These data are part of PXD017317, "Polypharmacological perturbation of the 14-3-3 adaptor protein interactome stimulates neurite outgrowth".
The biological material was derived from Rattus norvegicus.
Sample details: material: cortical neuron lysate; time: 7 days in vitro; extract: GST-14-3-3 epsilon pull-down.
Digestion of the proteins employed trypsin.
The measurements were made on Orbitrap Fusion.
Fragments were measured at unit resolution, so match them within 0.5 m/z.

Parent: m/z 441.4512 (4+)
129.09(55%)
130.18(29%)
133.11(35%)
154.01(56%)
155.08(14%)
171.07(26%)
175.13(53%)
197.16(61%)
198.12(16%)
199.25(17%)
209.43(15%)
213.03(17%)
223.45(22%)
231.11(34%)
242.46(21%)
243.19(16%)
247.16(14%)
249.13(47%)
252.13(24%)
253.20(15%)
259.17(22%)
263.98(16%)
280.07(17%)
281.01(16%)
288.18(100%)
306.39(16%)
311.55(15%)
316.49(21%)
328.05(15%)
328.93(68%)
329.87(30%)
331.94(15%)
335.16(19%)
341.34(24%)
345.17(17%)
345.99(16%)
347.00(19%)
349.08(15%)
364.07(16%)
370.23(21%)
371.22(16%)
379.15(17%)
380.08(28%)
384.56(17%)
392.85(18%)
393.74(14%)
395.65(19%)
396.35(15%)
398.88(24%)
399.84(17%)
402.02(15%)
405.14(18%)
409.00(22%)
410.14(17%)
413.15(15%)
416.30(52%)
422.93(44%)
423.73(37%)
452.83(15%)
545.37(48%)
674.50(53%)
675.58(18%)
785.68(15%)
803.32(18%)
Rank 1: KHNM[+15.9949]C[+57.0215]GDTEEEKIR 98%
Elemental formula: C69H115N23O27S2 | Error: -1.0 ppm | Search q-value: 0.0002 | From protein: Glutathione S-transferase Mu 5 (Gstm5, Q9Z1B2) | Position in protein: 87-100 | Measured neutral mass: 1761.776 Da
Peak labels: 175.13 is y1; 288.18 is y2; 416.30 is y3; 545.37 is y4; 803.32 is y6; 452.83 is y7(2+); 249.13 is b2-17; 674.50 is b11(2+) or y5